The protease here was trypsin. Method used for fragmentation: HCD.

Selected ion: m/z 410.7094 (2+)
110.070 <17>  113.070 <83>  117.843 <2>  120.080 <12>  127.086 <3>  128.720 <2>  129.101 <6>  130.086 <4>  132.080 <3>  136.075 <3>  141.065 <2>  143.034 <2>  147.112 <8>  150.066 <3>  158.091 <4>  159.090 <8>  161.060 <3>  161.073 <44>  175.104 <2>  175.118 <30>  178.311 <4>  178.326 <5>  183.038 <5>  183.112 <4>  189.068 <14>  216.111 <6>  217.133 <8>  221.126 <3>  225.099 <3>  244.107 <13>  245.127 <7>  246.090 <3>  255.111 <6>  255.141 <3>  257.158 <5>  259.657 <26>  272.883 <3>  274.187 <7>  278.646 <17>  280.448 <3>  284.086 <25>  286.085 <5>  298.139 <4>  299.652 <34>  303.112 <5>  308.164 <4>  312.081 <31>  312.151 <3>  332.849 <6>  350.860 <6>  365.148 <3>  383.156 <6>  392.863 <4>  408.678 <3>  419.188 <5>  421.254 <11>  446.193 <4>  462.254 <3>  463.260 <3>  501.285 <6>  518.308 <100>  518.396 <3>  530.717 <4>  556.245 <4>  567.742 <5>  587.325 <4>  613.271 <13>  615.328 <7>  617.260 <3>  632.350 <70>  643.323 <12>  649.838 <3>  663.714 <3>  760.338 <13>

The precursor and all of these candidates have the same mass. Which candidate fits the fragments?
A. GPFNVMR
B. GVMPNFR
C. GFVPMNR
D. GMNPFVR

GMNPFVR, candidate D.

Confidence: firm, 98%
Peaks accounted for:
- y4, 518.308
- y5, 632.350
- a2, 161.073
- y1, 175.118
- y4++, 259.657
- b2, 189.068
- F immonium, 120.080
- y3, 421.254
- int. PF-CO, 217.133
- y2, 274.187
- y5-NH3, 615.328
- int. PF, 245.127
- y4-NH3, 501.285
- b3, 303.112
- b3-NH3, 286.085
- y2-NH3, 257.158
- y5-NH3++, 308.164
- y1-NH3, 158.091
- int. MN, 246.090